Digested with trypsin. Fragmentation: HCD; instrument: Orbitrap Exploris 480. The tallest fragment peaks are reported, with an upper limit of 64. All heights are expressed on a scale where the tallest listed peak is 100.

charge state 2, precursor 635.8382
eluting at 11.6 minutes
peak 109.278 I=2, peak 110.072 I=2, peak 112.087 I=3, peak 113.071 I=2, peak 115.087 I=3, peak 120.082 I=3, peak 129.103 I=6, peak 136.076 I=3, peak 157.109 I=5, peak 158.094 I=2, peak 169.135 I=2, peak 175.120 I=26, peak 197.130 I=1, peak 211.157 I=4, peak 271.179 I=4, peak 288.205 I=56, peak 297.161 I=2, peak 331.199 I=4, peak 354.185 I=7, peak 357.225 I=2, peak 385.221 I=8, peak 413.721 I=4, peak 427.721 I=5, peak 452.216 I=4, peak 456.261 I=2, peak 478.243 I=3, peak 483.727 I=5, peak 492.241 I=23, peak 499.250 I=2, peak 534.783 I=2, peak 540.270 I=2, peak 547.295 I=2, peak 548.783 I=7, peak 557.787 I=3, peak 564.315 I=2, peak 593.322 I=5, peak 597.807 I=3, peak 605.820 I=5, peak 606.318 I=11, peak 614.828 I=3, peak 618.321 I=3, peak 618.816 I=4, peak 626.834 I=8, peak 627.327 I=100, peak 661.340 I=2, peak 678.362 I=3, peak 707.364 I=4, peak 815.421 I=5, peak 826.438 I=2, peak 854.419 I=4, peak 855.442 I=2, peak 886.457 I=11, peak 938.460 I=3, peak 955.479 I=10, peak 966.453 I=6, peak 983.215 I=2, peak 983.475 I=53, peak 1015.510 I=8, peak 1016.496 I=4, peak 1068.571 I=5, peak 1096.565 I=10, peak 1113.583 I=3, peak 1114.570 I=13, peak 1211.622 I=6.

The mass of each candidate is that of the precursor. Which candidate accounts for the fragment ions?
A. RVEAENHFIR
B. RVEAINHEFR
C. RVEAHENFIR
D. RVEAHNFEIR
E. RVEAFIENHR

Answer: D (RVEAHNFEIR). Looking at matched b and y ions, we get 13 for A, 10 for B, 16 for C, 20 for D and 10 for E.

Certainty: 99%
Peak labels: 627.327 is parent-NH3++, 288.205 is y2+, 983.475 is b8+, 175.120 is y1+, 492.241 is b8++, 1114.570 is y9+, 886.457 is y7+, 955.479 is a8+, 1096.565 is b9+, 385.221 is b3+, 626.834 is parent-H2O++, 1015.510 is y8+, 354.185 is b6++, 548.783 is b9++, 966.453 is b8-NH3+, 593.322 is b5+, 157.109 is y1-H2O+, 815.421 is y6+, 483.727 is b8-NH3++, 427.721 is b7++, 1068.571 is a9+, 707.364 is b6+, 271.179 is y2-NH3+, 112.087 is imm(R-NH3), 557.787 is y9++, 678.362 is y5+, 120.082 is imm(F), 456.261 is b4+, 661.340 is y5-NH3+, 540.270 is b9-NH3++, 297.161 is b5++, 357.225 is a3+, 158.094 is y1-NH3+, 564.315 is y4+, 110.072 is imm(H), 547.295 is y4-NH3+, 499.250 is y8-H2O++